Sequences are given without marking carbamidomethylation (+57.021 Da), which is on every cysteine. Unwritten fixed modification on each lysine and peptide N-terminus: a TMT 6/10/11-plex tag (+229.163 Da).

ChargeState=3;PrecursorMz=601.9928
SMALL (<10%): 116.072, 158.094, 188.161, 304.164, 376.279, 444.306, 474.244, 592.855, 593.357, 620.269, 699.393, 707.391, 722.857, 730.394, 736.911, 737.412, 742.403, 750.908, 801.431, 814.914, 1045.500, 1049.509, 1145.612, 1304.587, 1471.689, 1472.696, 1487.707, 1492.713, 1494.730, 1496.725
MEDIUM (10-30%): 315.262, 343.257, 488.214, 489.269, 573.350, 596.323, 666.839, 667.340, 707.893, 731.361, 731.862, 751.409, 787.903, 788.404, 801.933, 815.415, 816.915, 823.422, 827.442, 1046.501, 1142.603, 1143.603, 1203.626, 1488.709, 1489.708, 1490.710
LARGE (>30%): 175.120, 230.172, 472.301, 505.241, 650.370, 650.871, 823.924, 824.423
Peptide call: IEEPEKDNSER (very strong, 99%)
PTMs: only the fixed ones
Formula: C70[13C]8H128N18[15N]2O28
Precursor error: +8.3 ppm
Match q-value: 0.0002
Protein: OmpA/MotB domain protein (Dhaf_4200, B8FTW5)
Taxon: Desulfitobacterium hafniense
Order not shown by the fragments: P4-E5
Fragment ions:
y1-NH3: 158.094
y1: 175.120
tag ion: 230.172
y2: 304.164
a1: 315.262
b1: 343.257
a2: 444.306
b2: 472.301
y4-NH3: 488.214
y6 2+: 489.269
y4: 505.241
a3: 573.350
b6 2+: 592.855
b6 2+ 13C: 593.357
parent-NH3 3+: 596.323
y5: 620.269
b7 2+: 650.370
b7 2+ 13C: 650.871
y9 2+: 666.839
y9 2+ 13C: 667.340
internal PEKD: 699.393
b8 2+: 707.391
b8 2+ 13C: 707.893
y10 2+: 731.361
y10 2+ 13C: 731.862
b9 2+: 750.908
b9 2+ 13C: 751.409
b5: 827.442
y8: 1203.626

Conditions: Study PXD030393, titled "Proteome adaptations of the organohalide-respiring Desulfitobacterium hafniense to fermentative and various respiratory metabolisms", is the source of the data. Biological source: Desulfitobacterium hafniense DCB-2. Conditions of this sample: strain: DCB-2; material: cells; extract: OFF-Gel peptide fraction; fraction: 01. Proteins were subjected to digestion with trypsin. The peptide ions were fragmented by HCD; the mass spectrometer was Orbitrap Fusion Lumos.